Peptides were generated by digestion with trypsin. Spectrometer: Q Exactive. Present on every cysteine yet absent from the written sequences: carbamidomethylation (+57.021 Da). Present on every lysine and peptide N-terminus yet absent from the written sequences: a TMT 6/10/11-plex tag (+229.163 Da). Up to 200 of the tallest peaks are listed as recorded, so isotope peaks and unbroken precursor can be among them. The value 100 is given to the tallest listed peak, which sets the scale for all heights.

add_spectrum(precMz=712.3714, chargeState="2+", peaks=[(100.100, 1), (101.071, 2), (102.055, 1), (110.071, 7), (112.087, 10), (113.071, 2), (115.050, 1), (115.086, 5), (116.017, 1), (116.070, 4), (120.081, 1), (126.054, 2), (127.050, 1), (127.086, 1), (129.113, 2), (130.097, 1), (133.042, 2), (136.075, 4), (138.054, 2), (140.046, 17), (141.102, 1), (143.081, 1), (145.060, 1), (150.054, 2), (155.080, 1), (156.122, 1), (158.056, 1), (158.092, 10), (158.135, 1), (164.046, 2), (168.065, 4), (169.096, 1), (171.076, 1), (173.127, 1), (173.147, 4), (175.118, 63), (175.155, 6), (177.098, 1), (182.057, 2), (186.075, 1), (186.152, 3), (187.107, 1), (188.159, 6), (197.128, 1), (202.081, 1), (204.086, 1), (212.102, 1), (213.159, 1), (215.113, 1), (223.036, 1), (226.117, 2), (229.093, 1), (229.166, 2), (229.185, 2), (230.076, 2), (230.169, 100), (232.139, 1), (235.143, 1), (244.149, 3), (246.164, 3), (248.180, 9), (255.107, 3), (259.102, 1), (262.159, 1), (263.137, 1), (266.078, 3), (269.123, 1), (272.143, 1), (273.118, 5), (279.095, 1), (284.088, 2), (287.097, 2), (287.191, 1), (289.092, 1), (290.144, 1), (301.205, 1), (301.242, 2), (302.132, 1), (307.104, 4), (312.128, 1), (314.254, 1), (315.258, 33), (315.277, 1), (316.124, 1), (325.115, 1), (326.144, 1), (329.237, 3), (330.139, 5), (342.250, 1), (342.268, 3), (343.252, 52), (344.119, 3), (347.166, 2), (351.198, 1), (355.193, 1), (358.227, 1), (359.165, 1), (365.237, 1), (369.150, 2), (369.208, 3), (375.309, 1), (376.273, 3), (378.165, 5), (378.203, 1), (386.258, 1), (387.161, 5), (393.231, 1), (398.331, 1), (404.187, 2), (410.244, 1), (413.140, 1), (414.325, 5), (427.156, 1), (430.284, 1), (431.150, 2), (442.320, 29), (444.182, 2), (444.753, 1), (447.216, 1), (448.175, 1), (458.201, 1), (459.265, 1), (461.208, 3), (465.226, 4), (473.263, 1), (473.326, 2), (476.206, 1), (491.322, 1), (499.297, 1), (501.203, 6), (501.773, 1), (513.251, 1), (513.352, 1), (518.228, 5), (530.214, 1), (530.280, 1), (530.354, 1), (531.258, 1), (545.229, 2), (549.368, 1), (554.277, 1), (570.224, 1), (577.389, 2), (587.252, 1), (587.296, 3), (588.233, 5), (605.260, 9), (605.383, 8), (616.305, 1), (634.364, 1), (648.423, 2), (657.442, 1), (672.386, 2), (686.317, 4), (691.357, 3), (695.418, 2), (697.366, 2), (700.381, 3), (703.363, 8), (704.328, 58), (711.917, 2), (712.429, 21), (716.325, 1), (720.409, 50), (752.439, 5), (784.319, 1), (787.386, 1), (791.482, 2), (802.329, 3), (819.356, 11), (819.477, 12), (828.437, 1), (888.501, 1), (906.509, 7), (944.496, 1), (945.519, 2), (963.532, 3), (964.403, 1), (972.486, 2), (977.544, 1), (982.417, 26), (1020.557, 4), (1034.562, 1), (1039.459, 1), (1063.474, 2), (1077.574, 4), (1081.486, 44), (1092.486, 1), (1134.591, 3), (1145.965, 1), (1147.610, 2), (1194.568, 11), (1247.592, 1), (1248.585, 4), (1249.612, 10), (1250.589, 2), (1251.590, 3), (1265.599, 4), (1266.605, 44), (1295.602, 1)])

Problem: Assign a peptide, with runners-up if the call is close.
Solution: IVYDVSGGGGDR - 0.99

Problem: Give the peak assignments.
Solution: intact tag (230.169), y1 (175.118), y8 (704.328), b1 (343.252), b4 (720.409), y11 (1081.486), a1 (315.258), b2 (442.320), y10 (982.417), b5 (819.477), y9 (819.356), b11 (1249.612), imm R-NH3 (112.087), y1-NH3 (158.092), y7 (605.260), precursor-H2O++ (703.363), b3 (605.383), b6 (906.509), y6-NH3 (501.203), y3-NH3 (330.139), y2-NH3 (273.118), y4-NH3 (387.161), y6 (518.228), a2 (414.325), VYD internal (378.165), y7-NH3 (588.233), b9 (1077.574), y8-H2O (686.317), imm Y (136.075), b8 (1020.557), y5 (461.208), y9-NH3 (802.329), b7 (963.532), b10 (1134.591), y5-NH3 (444.182), y4 (404.187), GGGD internal (287.097), a5 (791.482), imm R (129.113), b7-H2O (945.519), y11-H2O (1063.474), GGD internal (230.076), a3 (577.389), y3 (347.166), y2 (290.144), VS internal (187.107), GG internal (115.050), YD internal (279.095), b6-H2O (888.501), SGG internal (202.081), y7-H2O (587.252), SGGG internal (259.102), VY internal (263.137), VY-CO internal (235.143), SG-H2O internal (127.050), y10-H2O (964.403), SG internal (145.060), VS-H2O internal (169.096), GGGG internal (229.093), DVS internal (302.132)